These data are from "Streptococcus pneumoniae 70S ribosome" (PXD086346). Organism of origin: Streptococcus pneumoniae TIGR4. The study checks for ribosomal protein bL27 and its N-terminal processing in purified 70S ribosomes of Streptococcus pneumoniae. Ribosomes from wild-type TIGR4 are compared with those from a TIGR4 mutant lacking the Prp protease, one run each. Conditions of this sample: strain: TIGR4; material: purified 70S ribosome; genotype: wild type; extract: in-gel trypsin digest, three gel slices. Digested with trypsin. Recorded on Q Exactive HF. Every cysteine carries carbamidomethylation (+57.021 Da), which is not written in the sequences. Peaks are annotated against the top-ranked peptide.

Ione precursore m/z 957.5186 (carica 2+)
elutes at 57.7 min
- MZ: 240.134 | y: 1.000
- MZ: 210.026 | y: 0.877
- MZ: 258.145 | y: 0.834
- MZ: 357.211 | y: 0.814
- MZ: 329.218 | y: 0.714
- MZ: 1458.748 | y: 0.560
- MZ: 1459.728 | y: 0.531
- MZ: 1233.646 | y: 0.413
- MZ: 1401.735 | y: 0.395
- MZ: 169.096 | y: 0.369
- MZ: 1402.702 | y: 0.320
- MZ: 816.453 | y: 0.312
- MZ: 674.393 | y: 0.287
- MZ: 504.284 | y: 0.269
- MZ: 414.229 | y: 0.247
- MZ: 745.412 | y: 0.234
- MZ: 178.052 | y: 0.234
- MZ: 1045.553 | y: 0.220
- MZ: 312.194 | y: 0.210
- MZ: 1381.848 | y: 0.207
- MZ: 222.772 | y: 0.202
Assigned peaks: 504.284 -> y5, 674.393 -> y7 +AV, 745.412 -> y8 +A, 816.453 -> y9 +A, 1045.553 -> y12 +GAT, 1233.646 -> y14 +TS, 1401.735 -> y16 +PA, 1458.748 -> y17 +G, 258.145 -> b3 +VSA, 357.211 -> b4 +V, 169.096 -> b2-18, 240.134 -> b3-18, 329.218 -> a4
Assignment: VSAVVGPATSGATAAAVANATK, probable
PTMs: none
Formula: C81H140N24O29
Theoretical neutral mass: 1913.0218 Da
Share of listed intensity explained: 69%
Cleavages seen: 10 of 21
Measured neutral mass: 1913.023 Da